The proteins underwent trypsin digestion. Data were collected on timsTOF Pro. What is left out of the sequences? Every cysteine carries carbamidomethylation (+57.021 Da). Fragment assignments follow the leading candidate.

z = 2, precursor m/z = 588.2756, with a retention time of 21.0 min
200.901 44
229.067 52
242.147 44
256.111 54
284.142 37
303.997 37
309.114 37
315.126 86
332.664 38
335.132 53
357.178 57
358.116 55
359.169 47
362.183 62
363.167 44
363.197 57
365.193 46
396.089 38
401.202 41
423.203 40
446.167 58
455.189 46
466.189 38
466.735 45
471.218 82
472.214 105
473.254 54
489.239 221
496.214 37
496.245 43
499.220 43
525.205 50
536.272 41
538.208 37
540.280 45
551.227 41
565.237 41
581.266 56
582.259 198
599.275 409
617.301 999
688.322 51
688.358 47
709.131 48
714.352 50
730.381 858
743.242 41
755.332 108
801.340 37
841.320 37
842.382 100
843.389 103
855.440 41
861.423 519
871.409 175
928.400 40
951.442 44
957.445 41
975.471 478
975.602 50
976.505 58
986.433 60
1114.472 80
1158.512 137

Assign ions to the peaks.
* 489.24 = y4
* 617.30 = y5
* 730.38 = y6
* 861.42 = y7
* 975.47 = y8
* 315.13 = b3
* 446.17 = b4
* 472.21 = y4-NH3
* 357.18 = y6-NH3++
* 957.45 = y8-H2O
* 242.15 = internal-LQ

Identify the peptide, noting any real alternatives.
AENMLQQADR - 0.99